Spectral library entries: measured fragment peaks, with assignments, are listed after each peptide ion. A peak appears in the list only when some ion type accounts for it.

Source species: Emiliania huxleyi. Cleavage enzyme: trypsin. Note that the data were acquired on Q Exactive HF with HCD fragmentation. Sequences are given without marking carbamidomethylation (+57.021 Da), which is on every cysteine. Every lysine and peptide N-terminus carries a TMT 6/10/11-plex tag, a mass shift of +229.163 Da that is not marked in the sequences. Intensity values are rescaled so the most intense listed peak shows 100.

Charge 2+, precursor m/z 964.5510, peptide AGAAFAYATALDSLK
120.081  11.9 [F immonium]
136.076  13.3 [Y immonium]
230.171  100.0 [whole tag]
273.213  10.0 [a1]
301.208  19.5 [b1]
330.235  5.1 [a2]
358.229  24.1 [b2]
376.276  44.5 [y1]
401.271  16.4 [a3]
429.266  36.9 [b3]
472.309  7.1 [a4]
489.361  7.0 [y2]
500.303  27.0 [b4]
576.393  31.2 [y3]
619.377  6.7 [a5]
647.372  22.9 [b5]
718.409  13.7 [b6]
853.478  4.6 [a7]
881.472  6.5 [b7]
952.508  6.5 [b8]
Certainty: very strong

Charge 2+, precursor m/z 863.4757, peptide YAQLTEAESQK
136.076  1.8 [Y immonium]
230.171  100.0 [whole tag]
365.239  15.6 [a1]
376.276  20.1 [y1]
393.234  27.3 [b1]
436.276  6.2 [a2]
464.271  22.4 [b2]
487.308  2.5 [y2-NH3]
504.335  4.4 [y2]
564.335  6.2 [a3]
591.367  14.6 [y3]
592.330  27.8 [b3]
677.419  4.1 [a4]
705.414  8.9 [b4]
720.410  3.5 [y4]
791.447  5.9 [y5]
806.461  3.0 [b5]
917.491  2.1 [b6-H2O]
920.491  3.2 [y6]
935.504  5.6 [b6]
1006.539  3.4 [b7]
1021.538  6.4 [y7]
1134.619  2.6 [y8]
1135.577  1.6 [b8]
Certainty: very strong

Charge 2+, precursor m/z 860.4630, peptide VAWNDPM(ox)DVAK
230.170  100.0 [whole tag]
301.244  27.9 [a1]
329.239  41.4 [b1]
372.281  6.1 [a2]
376.276  29.6 [y1]
400.276  27.3 [b2]
447.313  14.6 [y2]
546.382  20.8 [y3]
558.362  5.6 [a3]
586.355  8.2 [b3]
661.408  5.9 [y4]
672.405  2.8 [a4]
700.398  5.8 [b4]
744.445  1.8 [y5-CH4SO]
815.426  19.8 [b5]
828.461  4.6 [p-CH4SO^2]
841.499  24.8 [y6-CH4SO]
1110.542  2.3 [b8-CH4SO]
Certainty: very strong